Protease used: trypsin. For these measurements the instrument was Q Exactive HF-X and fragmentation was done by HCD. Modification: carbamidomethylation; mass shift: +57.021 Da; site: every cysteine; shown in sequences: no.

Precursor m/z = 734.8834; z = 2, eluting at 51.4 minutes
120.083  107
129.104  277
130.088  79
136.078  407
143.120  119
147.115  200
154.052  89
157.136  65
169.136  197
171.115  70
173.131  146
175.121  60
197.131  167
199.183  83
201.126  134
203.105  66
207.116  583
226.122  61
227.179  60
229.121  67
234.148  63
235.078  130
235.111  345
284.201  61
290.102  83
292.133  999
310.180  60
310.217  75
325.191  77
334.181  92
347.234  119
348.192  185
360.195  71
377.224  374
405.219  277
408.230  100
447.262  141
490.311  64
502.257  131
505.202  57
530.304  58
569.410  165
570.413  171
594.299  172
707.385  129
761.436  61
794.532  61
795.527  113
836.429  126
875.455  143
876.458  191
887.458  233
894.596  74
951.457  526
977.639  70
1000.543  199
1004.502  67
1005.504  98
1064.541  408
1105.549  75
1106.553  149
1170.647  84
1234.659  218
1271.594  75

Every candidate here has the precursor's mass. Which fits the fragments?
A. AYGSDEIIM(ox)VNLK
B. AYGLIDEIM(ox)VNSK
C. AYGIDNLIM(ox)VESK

Candidate B. Count the b and y ions that match: 4 for A, 14 for B and 8 for C.

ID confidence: 99%
Ions assigned:
| m/z | ion |
|---|---|
| 147.115 | y1 |
| 234.148 | y2 |
| 348.192 | y3 |
| 447.262 | y4 |
| 594.299 | y5 |
| 707.385 | y6 |
| 836.429 | y7 |
| 951.457 | y8 |
| 1064.541 | y9 |
| 1234.659 | y11 |
| 235.111 | b2 |
| 292.133 | b3 |
| 405.219 | b4 |
| 875.455 | b8 |
| 129.104 | y1-H2O |
| 130.088 | y1-NH3 |
| 530.304 | y5-CH4SO |
| 887.458 | y8-CH4SO |
| 1000.543 | y9-CH4SO |
| 1170.647 | y11-CH4SO |
| 207.116 | a2 |
| 377.224 | a4 |
| 143.120 | int(GL-CO) |
| 171.115 | int(GL) |
| 199.183 | int(LI-CO) |
| 201.126 | int(ID-CO) |
| 227.179 | int(LI) |
| 229.121 | int(ID) |
| 284.201 | int(GLI) |
| 334.181 | int(YGL) |
| 505.202 | int(DEIM(ox)) |
| 136.078 | Imm-Y |